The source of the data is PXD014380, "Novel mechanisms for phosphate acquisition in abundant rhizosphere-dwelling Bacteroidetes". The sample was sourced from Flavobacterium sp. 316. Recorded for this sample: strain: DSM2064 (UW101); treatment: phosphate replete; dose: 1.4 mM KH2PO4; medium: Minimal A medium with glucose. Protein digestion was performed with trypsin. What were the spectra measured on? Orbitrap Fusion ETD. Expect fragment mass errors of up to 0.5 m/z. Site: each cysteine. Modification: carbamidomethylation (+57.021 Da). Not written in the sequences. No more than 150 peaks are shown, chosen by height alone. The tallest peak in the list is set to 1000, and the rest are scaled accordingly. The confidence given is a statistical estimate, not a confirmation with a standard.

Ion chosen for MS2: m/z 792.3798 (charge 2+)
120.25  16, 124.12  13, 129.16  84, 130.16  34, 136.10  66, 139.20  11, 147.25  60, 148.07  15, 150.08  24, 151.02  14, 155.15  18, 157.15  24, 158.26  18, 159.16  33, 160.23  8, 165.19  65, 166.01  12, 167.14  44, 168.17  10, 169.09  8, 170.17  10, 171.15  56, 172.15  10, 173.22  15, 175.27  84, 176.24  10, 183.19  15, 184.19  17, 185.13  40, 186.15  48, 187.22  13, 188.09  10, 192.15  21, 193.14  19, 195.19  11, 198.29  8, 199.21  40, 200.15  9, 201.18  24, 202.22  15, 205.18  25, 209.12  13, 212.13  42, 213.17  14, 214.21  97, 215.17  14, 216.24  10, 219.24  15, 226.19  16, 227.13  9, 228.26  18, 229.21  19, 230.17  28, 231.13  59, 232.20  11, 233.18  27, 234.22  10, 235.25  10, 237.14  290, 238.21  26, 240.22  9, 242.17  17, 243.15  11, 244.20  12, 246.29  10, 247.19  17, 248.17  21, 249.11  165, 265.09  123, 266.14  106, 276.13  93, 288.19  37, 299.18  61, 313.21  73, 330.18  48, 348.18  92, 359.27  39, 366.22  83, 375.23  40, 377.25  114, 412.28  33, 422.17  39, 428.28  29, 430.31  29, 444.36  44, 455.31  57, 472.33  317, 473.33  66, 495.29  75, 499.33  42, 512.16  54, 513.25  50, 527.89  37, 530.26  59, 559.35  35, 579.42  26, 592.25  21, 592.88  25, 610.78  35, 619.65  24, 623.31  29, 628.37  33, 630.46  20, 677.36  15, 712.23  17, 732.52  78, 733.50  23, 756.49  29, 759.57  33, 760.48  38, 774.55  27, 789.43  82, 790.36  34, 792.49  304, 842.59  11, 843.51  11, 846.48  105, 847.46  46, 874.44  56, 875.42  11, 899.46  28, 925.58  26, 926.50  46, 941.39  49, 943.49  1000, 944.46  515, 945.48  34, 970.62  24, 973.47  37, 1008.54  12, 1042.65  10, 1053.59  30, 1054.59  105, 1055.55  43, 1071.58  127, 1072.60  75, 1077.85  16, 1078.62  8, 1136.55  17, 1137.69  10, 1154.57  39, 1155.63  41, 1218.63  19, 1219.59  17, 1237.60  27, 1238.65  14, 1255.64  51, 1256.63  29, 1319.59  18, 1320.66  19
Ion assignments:
| m/z | ion |
|---|---|
| 175.27 | y1 +R |
| 288.19 | y2 +L |
| 375.23 | y3 +S |
| 472.33 | y4 +P |
| 732.52 | y6 +PY |
| 789.43 | y7 +G |
| 846.48 | y8 +G |
| 943.49 | y9 +P |
| 1071.58 | y10 +Q |
| 265.09 | b2 +TY |
| 366.22 | b3 +T |
| 513.25 | b4 +M[+15.9949] |
| 157.15 | y1-18 |
| 455.31 | y4-17 |
| 925.58 | y9-18 |
| 926.50 | y9-17 |
| 1053.59 | y10-18 |
| 1054.59 | y10-17 |
| 348.18 | b3-18 |
| 495.29 | b4-18 |
| 623.31 | b5-18 |
| 237.14 | a2 |
| 136.10 | imm(Y) |
| 473.33 | y4 isotope |
| 733.50 | y6 isotope |
| 790.36 | y7 isotope |
| 847.46 | y8 isotope |
| 944.46 | y9 isotope |
| 1055.55 | y10-17 isotope |
| 1072.60 | y10 isotope |
Top hit: TYTM[+15.9949]QPGGPYPSLR, probability 99%
Formula: C70H106N18O22S | Monoisotopic mass: 1582.7450 Da | Cleavages seen: 11 of 13 | Order taken from the database: T1-Y2, P9-Y10